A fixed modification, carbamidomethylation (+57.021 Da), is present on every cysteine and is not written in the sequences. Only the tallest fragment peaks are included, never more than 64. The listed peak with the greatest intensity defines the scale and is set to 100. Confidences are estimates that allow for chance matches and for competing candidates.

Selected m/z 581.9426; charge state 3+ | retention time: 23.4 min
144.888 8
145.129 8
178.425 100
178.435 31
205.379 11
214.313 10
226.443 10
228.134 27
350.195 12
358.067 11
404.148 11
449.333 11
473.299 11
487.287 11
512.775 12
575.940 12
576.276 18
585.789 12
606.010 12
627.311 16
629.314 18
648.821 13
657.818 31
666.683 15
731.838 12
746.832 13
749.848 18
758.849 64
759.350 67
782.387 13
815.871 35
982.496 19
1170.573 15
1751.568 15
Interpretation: INSDGSSTSYADSVKGR
P(correct): 0.90
Also possible: none close
Molecular formula: C70H114N22O30 | Calculated monoisotopic mass: 1742.8071 Da | Explained intensity: 48% | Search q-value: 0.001 | From protein: Immunoglobulin heavy variable 3-74 (IGHV3-74, A0A0B4J1X5) | Protein positions: 70-86 | Measured neutral mass: 1742.806 Da | Stretches of unproven order: S3-D4, S7-T8, S9-R17
Interpreted peaks: 228.134 b2; 575.940 p-H2O 3+; 576.276 p-H2O 3+ isotope; 585.789 y11 2+; 629.314 y12 2+; 657.818 y13 2+; 749.848 y15-H2O 2+; 758.849 y15 2+; 759.350 y15 2+ isotope; 815.871 y16 2+; 982.496 y9; 1170.573 y11

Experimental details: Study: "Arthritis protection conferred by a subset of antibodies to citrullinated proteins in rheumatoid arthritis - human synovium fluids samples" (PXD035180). The specimen is from Homo sapiens. Sample conditions: material: synovial fluid, immunoprecipitated; clinical group: rheumatoid arthritis. The peptides result from digestion with trypsin. Precursors were fragmented using HCD; instrument: Orbitrap Fusion Lumos.